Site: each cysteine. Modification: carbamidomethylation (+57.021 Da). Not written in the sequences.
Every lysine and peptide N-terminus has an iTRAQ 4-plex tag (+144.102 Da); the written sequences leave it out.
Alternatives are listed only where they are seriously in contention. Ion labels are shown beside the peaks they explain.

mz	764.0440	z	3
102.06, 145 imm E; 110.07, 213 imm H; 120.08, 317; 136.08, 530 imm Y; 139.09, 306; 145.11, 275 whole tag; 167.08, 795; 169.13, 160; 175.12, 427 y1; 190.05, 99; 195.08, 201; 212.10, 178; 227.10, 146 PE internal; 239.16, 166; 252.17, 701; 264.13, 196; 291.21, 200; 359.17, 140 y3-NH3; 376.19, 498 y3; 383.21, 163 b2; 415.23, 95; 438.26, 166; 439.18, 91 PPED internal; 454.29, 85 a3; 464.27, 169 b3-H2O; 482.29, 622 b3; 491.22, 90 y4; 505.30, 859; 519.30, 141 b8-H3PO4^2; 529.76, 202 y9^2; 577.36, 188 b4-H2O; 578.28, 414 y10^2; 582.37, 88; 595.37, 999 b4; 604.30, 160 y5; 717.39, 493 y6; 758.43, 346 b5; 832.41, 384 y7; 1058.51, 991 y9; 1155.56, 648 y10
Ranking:
1) HTVLYIS[Phospho]PPPEDLLDNSR - very strong
Modified residues: phosphorylation on S7; Elemental formula: C96[13C]3H157N25[15N]O34P; Calculated monoisotopic mass: 2289.1164 Da; Explained intensity: 65%; Backbone bonds with an ion: 12 of 17; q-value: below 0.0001; Species: Mus musculus; Residues the ladder does not order: H1-T2, I6-P8, P10-E11, N16-S17

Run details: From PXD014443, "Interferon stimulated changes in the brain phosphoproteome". Sampled organism(s): Mus musculus. The sample: material: primary astrocytes; extract: singly phosphorylated peptides; fraction: 2. Enzymatic digestion was performed using trypsin. Data were collected on Q Exactive.